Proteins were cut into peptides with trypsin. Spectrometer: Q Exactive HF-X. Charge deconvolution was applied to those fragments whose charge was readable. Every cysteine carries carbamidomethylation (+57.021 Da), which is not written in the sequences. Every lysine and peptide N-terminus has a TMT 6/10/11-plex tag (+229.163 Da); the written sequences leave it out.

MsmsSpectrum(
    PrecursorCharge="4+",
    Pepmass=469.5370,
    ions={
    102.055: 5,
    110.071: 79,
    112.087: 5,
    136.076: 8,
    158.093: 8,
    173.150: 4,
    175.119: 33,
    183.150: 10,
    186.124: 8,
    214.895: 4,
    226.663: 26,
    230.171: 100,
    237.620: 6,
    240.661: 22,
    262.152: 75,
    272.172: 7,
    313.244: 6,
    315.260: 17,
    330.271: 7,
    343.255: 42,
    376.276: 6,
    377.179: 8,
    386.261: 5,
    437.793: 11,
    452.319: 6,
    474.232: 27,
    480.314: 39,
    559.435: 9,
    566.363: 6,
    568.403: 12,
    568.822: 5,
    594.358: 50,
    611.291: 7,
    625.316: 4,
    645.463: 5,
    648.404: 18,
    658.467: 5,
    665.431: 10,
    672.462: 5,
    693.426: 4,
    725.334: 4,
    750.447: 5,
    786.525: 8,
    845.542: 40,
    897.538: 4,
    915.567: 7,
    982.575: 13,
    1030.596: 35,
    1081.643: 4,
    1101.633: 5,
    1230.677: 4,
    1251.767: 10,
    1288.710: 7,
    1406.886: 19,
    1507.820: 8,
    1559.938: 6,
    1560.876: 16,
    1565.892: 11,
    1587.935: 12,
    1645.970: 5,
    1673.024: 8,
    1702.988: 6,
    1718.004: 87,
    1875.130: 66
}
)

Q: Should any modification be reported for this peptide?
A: No, nothing to report.

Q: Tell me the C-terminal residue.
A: Residue: arginine (R).

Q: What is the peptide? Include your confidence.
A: KAQEDAEKLR
Confidence: firm

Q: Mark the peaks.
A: 230.17 cleaved tag, 1875.13 precursor, 845.54 y5, 1030.60 b5, 175.12 y1, 1587.94 b8, 559.44 a1, 786.53 b3, 158.09 y1-NH3, 915.57 b4, 1288.71 y9, 1559.94 a8, 112.09 immonium R-NH3, 645.46 y3, 102.06 immonium E, 658.47 b2, 1101.63 b6, 1230.68 b7

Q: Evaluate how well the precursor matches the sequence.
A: The mass error is -0.3 ppm, as the calculated m/z is 469.5371.

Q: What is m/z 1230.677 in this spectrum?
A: m/z 1230.677 = b7; the first 7 residues (KAQEDAE), charge 1+.